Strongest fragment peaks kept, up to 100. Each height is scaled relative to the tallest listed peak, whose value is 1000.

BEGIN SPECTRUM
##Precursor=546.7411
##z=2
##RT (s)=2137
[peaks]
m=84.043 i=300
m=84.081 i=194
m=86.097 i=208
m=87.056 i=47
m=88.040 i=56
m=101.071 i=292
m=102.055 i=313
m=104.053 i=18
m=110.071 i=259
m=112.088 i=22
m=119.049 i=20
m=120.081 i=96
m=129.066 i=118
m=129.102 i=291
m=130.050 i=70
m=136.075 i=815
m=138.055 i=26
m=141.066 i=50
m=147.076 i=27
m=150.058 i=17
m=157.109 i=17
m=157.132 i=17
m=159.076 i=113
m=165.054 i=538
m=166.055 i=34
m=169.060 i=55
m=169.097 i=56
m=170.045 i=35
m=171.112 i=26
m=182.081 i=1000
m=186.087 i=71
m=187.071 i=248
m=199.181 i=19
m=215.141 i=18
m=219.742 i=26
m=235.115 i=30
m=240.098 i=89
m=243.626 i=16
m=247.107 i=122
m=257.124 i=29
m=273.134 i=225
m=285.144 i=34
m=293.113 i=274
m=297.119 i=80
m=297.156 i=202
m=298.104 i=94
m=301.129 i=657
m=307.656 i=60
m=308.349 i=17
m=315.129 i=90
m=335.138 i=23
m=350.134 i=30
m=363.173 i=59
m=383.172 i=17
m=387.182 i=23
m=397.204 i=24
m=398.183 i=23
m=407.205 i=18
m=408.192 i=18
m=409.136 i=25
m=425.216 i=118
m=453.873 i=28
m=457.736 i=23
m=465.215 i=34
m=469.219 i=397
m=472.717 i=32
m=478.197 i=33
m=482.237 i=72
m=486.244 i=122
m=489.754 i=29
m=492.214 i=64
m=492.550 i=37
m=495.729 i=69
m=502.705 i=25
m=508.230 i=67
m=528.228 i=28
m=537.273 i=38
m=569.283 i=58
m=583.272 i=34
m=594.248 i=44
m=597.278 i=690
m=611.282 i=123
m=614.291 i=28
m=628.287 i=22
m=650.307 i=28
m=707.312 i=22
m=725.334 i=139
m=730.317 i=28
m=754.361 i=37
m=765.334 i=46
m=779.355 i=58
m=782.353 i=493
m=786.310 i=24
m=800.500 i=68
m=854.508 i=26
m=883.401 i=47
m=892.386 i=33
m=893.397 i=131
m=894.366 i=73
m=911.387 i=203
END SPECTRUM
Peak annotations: 182.081: y1; 301.129: b2; 398.183: b3; 469.219: b4; 235.115: b4^2; 597.278: b5; 725.334: b6; 363.173: b6^2; 782.353: b7; 911.387: b8; 293.113: y2-H2O; 350.134: y3-H2O; 478.197: y4-H2O; 765.334: b7-NH3; 383.172: b7-NH3^2; 893.397: b8-H2O; 894.366: b8-NH3; 273.134: a2; 569.283: a5; 754.361: a7; 883.401: a8; 159.076: int GE-CO; 169.060: int GE-H2O; 169.097: int PA; 186.087: int QG; 187.071: int GE; 257.124: int QQ; 297.119: int QGE-H2O; 297.156: int PAQ; 315.129: int QGE; 425.216: int PAQQ; 482.237: int PAQQG; 611.282: int PAQQGE; 101.071: immonium Q; 102.055: immonium E; 110.071: immonium H; 136.075: immonium Y
Top candidate: HYPAQQGEY
Assignment confidence: 99%
PTMs: none | Chemical formula: C49H65N13O16 | Calculated mass: 1091.4672 Da | Mass error: +0.4 ppm | Source protein: BAG family molecular chaperone regulator 3 (BAG3, O95817) | Taxon: Homo sapiens

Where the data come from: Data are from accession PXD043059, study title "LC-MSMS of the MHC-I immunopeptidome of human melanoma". Origin (species): Homo sapiens. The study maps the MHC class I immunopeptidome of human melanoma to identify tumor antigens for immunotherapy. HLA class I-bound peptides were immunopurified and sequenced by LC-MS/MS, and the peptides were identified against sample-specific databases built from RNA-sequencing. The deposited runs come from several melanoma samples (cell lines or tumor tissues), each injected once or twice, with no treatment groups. Sample details: extract: MHC class I immunoprecipitated peptides. The peptides were analyzed without enzymatic digestion. Data were collected on orbitrap.